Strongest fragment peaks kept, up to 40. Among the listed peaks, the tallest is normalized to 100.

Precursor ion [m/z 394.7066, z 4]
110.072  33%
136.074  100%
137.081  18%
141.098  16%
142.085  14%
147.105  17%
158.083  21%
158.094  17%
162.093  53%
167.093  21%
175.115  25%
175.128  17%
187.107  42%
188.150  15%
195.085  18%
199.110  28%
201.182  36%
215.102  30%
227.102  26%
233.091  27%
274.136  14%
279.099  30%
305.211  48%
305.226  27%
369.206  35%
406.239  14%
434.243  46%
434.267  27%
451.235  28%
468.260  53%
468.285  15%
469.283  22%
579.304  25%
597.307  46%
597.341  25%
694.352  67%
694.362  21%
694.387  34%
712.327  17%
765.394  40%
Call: [iTRAQ8plex]-EYDVAPEVGHR 0.99
Error: -1.4 ppm | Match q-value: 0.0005 | Source protein: DNA polymerase (TEU_04960, A0A097QTD6) | Position in protein: 430-440 | Species: Thermococcus eurythermalis | Precursor neutral mass: 1574.797 Da
Fragment ions:
110.072  33% imm. H
136.074  100% imm. Y
137.081  18% none
141.098  16% none
142.085  14% none
147.105  17% none
158.083  21% none
158.094  17% y1-NH3
162.093  53% none
167.093  21% int GH-CO
175.115  25% y1
175.128  17% none
187.107  42% int DV-CO
188.150  15% none
195.085  18% int GH
199.110  28% none
201.182  36% none
215.102  30% int DV
227.102  26% int PE
233.091  27% none
274.136  14% none
279.099  30% int YD
305.211  48% tag ion
305.226  27% none
369.206  35% y3
406.239  14% none
434.243  46% none
434.267  27% b1
451.235  28% y4-NH3
468.260  53% y4
468.285  15% none
469.283  22% none
579.304  25% b2-H2O
597.307  46% b2
597.341  25% none
694.352  67% b3-H2O
694.362  21% y6
694.387  34% none
712.327  17% b3
765.394  40% y7

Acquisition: Taxon: Thermococcus eurythermalis. Conditions of this sample: strain: A501; material: cells; medium: Thermococcales rich medium; time: mid-exponential phase; mixed conditions: pH 4, pH 7 (control), pH 9; genome: CP008887-CP008888. Peptides were produced with trypsin as the protease. The instrument was TripleTOF 5600.